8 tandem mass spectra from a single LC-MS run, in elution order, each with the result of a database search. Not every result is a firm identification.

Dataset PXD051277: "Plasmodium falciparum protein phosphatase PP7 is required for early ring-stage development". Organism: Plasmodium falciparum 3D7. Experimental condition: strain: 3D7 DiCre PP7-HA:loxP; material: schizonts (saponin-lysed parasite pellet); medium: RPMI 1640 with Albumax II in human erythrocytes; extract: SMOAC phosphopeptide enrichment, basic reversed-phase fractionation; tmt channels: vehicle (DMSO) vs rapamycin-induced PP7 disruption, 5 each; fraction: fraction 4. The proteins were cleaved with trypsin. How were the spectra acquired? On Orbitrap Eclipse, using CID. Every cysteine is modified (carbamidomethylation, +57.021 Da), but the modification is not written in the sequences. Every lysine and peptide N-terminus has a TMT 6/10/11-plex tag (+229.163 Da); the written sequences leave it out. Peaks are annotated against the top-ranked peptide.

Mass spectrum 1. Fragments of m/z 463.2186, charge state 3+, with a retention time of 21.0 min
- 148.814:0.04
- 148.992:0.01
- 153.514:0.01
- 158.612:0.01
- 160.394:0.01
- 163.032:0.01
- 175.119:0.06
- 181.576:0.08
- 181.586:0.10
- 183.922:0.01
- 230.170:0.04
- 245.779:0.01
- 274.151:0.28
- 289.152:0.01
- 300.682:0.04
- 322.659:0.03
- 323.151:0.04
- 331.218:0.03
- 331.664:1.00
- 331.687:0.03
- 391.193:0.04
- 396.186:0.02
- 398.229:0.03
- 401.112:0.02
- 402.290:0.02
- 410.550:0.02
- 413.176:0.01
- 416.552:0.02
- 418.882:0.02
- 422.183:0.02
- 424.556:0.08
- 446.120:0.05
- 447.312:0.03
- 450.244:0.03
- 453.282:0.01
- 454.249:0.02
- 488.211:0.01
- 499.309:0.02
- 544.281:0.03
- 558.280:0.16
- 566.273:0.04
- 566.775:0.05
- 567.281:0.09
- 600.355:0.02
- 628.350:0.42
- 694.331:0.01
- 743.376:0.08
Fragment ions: y1 +R 175.119, y3 +SE 391.193, y4++ +R 274.151, y5++ +D 331.664, y6++ +E 396.186, b1 +T 331.218, y5-H2O++ 322.659, y5-NH3++ 323.151, b3-H3PO4 499.309, b4-H3PO4 628.350, b5-H3PO4 743.376, b6-H3PO4++ 450.244, b8-H3PO4++ 558.280, a2 402.290, EDRS internal 488.211, cleaved tag 230.170
Top hit: TVS[+79.9663]EDRSER
Probability: 90%
Alternative assignments: T[+79.9663]VSEDRSER, probability 5%
Intensity explained: 70%

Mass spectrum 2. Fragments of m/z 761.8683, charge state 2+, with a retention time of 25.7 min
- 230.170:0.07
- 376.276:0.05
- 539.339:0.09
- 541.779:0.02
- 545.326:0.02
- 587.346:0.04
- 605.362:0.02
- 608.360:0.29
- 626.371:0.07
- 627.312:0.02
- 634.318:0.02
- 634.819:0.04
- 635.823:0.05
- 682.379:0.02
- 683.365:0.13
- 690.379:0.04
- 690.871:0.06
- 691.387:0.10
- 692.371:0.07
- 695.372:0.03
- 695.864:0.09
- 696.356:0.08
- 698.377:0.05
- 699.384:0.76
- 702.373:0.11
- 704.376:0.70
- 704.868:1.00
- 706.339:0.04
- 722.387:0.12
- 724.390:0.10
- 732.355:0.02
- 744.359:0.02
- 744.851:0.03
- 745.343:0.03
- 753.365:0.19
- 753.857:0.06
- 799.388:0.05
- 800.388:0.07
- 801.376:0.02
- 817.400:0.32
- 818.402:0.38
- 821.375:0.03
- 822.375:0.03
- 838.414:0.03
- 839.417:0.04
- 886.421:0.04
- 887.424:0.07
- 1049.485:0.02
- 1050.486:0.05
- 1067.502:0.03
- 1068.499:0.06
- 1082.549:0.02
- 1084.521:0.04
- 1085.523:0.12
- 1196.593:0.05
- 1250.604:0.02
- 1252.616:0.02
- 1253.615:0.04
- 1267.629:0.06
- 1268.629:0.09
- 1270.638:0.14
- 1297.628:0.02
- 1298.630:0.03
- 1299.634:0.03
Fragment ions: y1 +K 376.276, y2 +Y 539.339, y3 +S[+79.9663] 706.339, b3 +NSR 587.346, b4 +D 702.373, b5 +D 817.400, y3-H3PO4 608.360, y5-H3PO4 838.414, b5-H2O 799.388, b6-H3PO4 886.421, b7-H3PO4 1049.485, cleaved tag 230.170
Top hit: NSRDDS[+79.9663]YK
Probability: 99%
Intensity explained: 17%

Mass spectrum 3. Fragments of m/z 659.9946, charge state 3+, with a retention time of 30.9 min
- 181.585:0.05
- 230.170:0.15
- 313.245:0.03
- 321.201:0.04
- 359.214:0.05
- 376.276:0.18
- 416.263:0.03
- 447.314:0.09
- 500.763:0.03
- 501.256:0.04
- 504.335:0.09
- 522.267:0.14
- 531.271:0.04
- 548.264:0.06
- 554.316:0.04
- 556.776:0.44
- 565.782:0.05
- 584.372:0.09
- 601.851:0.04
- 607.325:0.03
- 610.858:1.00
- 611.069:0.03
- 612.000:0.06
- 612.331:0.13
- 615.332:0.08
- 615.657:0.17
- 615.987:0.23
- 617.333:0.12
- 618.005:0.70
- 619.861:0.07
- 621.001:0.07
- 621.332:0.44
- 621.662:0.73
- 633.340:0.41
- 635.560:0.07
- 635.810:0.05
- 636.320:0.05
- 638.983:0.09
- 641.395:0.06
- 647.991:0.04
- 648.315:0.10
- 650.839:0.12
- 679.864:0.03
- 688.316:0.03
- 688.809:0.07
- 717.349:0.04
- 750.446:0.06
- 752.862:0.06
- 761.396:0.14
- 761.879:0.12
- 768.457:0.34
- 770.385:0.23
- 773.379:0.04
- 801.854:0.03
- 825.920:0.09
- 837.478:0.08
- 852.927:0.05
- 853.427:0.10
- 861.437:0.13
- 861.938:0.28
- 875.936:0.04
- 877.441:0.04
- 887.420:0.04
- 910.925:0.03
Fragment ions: y1 +K 376.276, y2 +A 447.314, y3 +H 584.372, y5 +PS 768.457, b1 +E 359.214, b3 +YN 636.320, b4 +H 773.379, b5 +N 887.420, b11++ 801.854, y5-H2O 750.446, y6-H3PO4 837.478, y8-H3PO4++ 554.316, y10-H3PO4++ 679.864, y11-H3PO4++ 761.396, b7-H3PO4++ 556.776, b10-H3PO4++ 717.349, b11-H3PO4++ 752.862, cleaved tag 230.170
Top hit: EYNHNRS[+79.9663]PSHAK
Probability: 98%
Intensity explained: 23%

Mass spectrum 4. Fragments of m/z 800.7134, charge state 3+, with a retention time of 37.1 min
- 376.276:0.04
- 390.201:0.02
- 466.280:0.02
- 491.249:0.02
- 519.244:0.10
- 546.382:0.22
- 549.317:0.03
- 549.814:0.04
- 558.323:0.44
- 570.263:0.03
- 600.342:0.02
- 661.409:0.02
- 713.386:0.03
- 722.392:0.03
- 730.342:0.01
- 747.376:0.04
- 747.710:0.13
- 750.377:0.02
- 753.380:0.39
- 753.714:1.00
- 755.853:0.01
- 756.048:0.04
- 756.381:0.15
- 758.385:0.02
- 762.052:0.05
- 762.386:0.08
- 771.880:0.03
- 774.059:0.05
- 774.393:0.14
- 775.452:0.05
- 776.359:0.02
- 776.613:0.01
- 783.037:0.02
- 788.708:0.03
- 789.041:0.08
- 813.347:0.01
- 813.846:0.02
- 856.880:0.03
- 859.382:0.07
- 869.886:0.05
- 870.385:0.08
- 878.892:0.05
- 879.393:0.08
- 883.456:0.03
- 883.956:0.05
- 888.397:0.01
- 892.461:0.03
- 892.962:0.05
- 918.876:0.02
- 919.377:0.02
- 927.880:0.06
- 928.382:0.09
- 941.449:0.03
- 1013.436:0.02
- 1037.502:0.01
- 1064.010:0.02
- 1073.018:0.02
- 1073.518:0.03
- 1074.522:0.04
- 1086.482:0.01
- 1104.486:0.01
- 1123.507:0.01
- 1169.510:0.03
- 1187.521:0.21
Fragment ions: y1 +K 376.276, y3 +GI 546.382, y4 +D 661.409, y5 +N 775.452, y6++ +R 466.280, y8++ +PS 558.323, y15++ 941.449, b1 +C 390.201, b2 +E 519.244, b4 +PN 730.342, b5 +E 859.382, b8 +GST 1104.486, b12++ 813.347, b14++ +ND 927.880, y8-H2O++ 549.317, y8-NH3++ 549.814, y12-H3PO4++ 722.392, y15-H3PO4++ 892.461, b8-H2O 1086.482, b9-H3PO4 1187.521, b14-H3PO4++ 878.892, b14-H2O++ 918.876, a2 491.249, PSRND internal 570.263, b12++ 13C 813.846, b14-H3PO4++ 13C 879.393, y15-H3PO4++ 13C 892.962, b14-H2O++ 13C 919.377, b14++ 13C 928.382
Top hit: CEPNEGSTT[+79.9663]PSRNDGIK
Probability: 70%
Alternative assignments: CEPNEGS[+79.9663]TTPSRNDGIK, probability 10%; CEPNEGSTTPS[+79.9663]RNDGIK, probability 10%

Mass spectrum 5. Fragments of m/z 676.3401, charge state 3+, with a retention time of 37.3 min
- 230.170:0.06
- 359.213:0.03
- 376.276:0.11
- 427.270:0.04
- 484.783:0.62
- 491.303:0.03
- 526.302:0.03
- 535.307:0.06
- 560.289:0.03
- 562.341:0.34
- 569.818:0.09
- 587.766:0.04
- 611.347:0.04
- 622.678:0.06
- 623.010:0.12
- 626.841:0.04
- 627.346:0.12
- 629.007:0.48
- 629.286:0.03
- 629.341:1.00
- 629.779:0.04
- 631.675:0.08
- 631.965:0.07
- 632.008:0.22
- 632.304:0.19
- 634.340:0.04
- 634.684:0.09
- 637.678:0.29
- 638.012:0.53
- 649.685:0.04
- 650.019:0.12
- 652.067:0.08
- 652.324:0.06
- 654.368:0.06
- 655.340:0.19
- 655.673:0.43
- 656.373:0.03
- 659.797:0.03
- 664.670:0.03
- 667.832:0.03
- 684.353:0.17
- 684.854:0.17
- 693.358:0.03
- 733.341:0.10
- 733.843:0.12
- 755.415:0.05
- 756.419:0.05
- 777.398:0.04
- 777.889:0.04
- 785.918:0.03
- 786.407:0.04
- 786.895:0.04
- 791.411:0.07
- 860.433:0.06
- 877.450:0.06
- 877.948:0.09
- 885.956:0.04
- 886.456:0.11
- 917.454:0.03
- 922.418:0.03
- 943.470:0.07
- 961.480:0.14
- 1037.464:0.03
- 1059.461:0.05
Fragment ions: y1 +K 376.276, y3 +GE 562.341, y5 +ND 791.411, y7 +TS[+79.9663] 1059.461, b1 +E 359.213, b3++ +KH 427.270, b4++ +D 484.783, b5++ +T 535.307, b8++ +S[+79.9663]ND 733.341, y6-H3PO4 860.433, y7-H3PO4 961.480, y10-H3PO4++ 785.918, b5-H2O++ 526.302, b6-H3PO4++ 569.818, b7-H3PO4++ 626.841, b8-H3PO4++ 684.353, cleaved tag 230.170, b8-H3PO4++ 13C 684.854, b8++ 13C 733.843
Top hit: EKHDTS[+79.9663]NDGEK
Probability: 95%
Intensity explained: 31%

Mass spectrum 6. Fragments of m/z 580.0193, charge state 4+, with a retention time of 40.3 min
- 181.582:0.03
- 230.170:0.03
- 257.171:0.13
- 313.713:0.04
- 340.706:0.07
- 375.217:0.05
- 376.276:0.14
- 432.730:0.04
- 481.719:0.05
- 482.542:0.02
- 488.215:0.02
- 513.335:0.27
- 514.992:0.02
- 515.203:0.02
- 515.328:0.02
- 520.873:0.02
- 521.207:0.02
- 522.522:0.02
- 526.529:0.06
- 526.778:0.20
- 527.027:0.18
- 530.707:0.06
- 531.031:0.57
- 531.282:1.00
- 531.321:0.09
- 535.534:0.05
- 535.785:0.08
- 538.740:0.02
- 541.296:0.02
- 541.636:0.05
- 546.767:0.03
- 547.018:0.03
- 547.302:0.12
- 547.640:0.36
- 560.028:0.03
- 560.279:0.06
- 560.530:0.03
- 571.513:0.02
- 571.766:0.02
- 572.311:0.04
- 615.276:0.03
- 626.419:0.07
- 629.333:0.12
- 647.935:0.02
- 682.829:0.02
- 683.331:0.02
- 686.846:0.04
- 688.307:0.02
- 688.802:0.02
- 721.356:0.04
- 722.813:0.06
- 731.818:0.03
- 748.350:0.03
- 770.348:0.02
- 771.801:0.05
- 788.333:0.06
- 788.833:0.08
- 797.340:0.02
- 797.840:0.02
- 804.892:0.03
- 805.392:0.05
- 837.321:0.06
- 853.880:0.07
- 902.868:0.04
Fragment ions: y1 +K 376.276, y2 +H 513.335, y2++ 257.171, y3 +I 626.419, y3++ 313.713, y8++ 572.311, y9++ +N 629.333, y10++ +D 686.846, y11++ +S[+79.9663] 770.348, b6++ 530.707, b13++ 902.868, b14+++ +H 647.935, y11-H3PO4++ 721.356, b4-H3PO4++ 340.706, b6-H3PO4++ 481.719, b7-H3PO4++ 538.740, b10-H3PO4++ 688.307, b11-H3PO4++ 731.818, b11-H2O++ 771.801, b12-H3PO4++ 797.340, b12-H2O++ 837.321, b13-H3PO4++ 853.880, cleaved tag 230.170, b12-H3PO4++ 13C 797.840
Top hit: RQPS[+79.9663]S[+79.9663]DNANNSMIHK
Probability: 99%
Intensity explained: 28%

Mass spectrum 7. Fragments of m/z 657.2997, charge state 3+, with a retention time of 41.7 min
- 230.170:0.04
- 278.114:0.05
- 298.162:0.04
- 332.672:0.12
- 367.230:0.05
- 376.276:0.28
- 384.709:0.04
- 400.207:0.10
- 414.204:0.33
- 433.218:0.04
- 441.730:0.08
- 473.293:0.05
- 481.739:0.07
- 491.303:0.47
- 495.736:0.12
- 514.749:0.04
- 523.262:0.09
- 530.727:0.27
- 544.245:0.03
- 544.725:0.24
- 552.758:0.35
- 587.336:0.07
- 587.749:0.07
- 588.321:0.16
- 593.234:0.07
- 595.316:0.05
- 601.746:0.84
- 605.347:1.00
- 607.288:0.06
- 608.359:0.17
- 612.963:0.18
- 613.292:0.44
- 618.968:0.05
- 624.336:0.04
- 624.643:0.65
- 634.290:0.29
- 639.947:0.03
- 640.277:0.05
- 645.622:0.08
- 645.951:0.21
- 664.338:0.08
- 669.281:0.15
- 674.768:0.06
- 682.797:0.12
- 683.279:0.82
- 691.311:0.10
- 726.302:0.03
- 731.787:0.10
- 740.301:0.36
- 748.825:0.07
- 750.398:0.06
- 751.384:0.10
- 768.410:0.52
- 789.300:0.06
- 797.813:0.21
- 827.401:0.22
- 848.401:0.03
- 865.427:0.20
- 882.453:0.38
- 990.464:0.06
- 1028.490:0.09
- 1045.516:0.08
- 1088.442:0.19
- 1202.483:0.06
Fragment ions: y1 +K 376.276, y2 +D 491.303, y3 +N 605.347, y4 +Y 768.410, y4++ 384.709, y5 +N 882.453, y5++ 441.730, y6 +Y 1045.516, y6++ 523.262, b1 +H 367.230, b3 +NN 595.316, b3++ 298.162, b6 +S[+79.9663]YY 1088.442, b6++ 544.725, b7 +N 1202.483, b7++ 601.746, b8++ +Y 683.279, b9++ +N 740.301, b10++ +D 797.813, y2-H2O 473.293, y3-H2O 587.336, y3-NH3 588.321, y4-H2O 750.398, y4-NH3 751.384, y5-NH3 865.427, y5-NH3++ 433.218, y6-NH3 1028.490, y6-NH3++ 514.749, b4-H3PO4 664.338, b4-H3PO4++ 332.672, b5-H3PO4 827.401, b5-H3PO4++ 414.204, b6-H3PO4 990.464, b6-H3PO4++ 495.736, b7-H3PO4++ 552.758, b7-NH3++ 593.234, b8-H3PO4++ 634.290, b8-NH3++ 674.768, b9-H3PO4++ 691.311, b9-NH3++ 731.787, b10-H3PO4++ 748.825, b10-NH3++ 789.300, prec-H3PO4+++ 624.643, YN internal 278.114, cleaved tag 230.170
Top hit: HNNS[+79.9663]YYNYNDK
Probability: 99%
Intensity explained: 81%

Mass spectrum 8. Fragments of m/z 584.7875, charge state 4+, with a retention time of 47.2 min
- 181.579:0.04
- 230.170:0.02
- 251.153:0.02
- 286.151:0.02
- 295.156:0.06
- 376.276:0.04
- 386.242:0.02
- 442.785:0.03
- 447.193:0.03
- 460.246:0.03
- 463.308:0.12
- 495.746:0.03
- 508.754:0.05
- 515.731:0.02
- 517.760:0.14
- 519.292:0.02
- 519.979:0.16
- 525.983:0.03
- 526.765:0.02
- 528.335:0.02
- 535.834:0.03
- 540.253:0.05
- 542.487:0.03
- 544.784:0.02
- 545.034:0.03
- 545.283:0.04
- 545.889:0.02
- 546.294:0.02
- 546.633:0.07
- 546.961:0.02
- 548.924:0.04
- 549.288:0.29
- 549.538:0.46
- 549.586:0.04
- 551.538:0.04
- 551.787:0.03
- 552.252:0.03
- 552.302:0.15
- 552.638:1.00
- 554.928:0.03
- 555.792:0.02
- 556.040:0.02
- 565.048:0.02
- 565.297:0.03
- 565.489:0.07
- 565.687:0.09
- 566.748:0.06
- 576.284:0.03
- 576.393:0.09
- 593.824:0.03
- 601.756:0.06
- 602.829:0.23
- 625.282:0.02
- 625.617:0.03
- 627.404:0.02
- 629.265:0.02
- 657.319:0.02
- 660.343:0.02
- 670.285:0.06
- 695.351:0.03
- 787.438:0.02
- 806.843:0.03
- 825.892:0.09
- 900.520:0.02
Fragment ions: y1 +K 376.276, y2 +S 463.308, y3 +I 576.393, y8++ 602.829, y9++ +D 660.343, b2++ +RD 251.153, b7++ 566.748, b13+++ 625.282, y8-H2O++ 593.824, b6-H3PO4++ 460.246, b7-H3PO4++ 517.760, cleaved tag 230.170, b13+++ 13C 625.617
Top hit: RDTFTS[+79.9663]DERNNDISK
Probability: 55%
Alternative assignments: RDTFT[+79.9663]SDERNNDISK, probability 20%; RDT[+79.9663]FTSDERNNDISK, probability 15%